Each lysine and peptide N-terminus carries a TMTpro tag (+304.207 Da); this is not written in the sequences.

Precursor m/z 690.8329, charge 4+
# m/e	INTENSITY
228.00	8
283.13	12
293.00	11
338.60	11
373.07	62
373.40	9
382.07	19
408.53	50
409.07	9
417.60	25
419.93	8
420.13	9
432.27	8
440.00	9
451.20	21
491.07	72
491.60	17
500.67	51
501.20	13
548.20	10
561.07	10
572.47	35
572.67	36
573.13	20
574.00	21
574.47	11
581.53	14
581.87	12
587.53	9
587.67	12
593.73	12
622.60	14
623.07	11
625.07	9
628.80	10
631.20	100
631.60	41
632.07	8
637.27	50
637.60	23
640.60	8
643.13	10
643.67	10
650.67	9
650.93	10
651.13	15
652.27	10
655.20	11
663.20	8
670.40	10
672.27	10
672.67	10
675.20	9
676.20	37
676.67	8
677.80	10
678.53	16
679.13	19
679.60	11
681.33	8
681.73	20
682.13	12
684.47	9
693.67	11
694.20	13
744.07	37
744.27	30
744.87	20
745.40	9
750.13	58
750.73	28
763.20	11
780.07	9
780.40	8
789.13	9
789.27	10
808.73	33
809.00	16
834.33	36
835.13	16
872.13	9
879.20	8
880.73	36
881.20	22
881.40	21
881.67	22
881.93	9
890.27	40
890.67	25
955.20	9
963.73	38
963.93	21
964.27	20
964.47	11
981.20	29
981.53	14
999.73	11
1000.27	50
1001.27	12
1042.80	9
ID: DQQSAFYEILNM[+15.9949]PNLN[+0.9840]EEQR - 75%; DQQSAFYEILNM[+15.9949]PNLNEEQ[+0.9840]R - 10%; DQQSAFYEILNM[+15.9949]PN[+0.9840]LNEEQR - 5%
Too few site-determining ions to place the modification firmly.
Protein match: Immunoglobulin G-binding protein A (spa, P38507)
Fragment annotation (top candidate): 420.13: b1, 432.27: y3, 500.67: y8++, 548.20: b2, 561.07: y4, 631.20: y10++, 676.20: y5 or b3, 744.07: y12++, 750.13: b10++, 763.20: b4, 789.27: y6, 808.73: y13++, 834.33: b5, 880.73: b12++, 890.27: y14++, 963.73: y15++, 1000.27: y8, 1001.27: y8 iso1, 1042.80: y17++ or b15++

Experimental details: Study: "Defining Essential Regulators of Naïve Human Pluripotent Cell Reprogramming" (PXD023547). The sample material stems from Homo sapiens. Sample details: material: pluripotent stem cell chromatin; extract: anti-PCGF3+5 chromatin immunoprecipitation (RIME). Digestion was done with trypsin. The instrument was Orbitrap Fusion Lumos, and the fragmentation method was CID. Expect fragment mass errors of up to 0.5 m/z.